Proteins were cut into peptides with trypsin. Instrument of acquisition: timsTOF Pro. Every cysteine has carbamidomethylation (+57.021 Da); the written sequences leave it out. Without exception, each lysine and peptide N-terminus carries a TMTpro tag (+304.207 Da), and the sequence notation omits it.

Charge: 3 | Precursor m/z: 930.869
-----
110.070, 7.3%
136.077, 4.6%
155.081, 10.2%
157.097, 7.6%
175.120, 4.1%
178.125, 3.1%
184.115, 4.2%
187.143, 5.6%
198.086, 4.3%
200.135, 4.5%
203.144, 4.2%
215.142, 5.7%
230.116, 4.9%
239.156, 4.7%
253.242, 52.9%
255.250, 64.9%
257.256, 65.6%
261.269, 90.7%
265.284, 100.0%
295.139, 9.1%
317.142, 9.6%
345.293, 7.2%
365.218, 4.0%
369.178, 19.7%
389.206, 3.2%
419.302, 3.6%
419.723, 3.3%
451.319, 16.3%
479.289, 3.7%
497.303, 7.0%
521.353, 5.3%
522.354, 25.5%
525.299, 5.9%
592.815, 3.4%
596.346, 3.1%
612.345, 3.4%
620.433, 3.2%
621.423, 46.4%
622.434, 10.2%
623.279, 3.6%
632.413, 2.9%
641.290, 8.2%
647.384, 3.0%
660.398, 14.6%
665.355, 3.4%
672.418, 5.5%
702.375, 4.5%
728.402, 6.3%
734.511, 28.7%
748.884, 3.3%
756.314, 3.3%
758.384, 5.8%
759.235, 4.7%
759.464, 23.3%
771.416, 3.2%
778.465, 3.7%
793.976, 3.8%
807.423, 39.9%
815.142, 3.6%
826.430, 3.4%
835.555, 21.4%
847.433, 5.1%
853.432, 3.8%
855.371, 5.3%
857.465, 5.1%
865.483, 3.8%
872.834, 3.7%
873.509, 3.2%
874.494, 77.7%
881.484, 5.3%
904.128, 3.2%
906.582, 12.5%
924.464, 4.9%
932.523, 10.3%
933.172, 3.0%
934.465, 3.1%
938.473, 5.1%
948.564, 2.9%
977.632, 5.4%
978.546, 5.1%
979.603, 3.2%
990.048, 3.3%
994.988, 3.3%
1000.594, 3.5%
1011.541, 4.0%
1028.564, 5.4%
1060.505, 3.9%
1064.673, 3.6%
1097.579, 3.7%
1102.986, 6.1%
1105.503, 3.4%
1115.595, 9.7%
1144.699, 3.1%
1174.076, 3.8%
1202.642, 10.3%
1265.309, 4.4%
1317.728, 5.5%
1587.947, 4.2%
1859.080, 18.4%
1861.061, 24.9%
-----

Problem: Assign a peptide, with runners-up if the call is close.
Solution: QNLVDPGSSPSQVLSAATIVAK
Confidence in the match: 99%

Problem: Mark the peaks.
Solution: b5 = 874.494, y3 = 621.423, y4 = 734.511, y2 = 522.354, b4 = 759.464, y5 = 835.555, int(VDPG) = 369.178, y1 = 451.319, b3 = 660.398, y6 = 906.582, b9 = 1202.642, b8 = 1115.595, int(PSQVL) = 525.299, b7 = 1028.564, y7 = 977.632, b5-17 = 857.465, b7-17 = 1011.541, b8-18 = 1097.579, y8 = 1064.673, y15-17(2+) = 873.509, a3 = 632.413

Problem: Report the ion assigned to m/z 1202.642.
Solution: The peak at m/z 1202.642 comes from b9, that is, the first 9 residues (QNLVDPGSS), charge 1+.

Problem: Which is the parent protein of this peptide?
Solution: Talin-2 isoform X1 (Tln2, A0A9J7FSG3), residues 1483 to 1504 (shared; other genes: 2).

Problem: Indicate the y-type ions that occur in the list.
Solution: y1, y2, y3, y4, y5, y6, y7 and y8.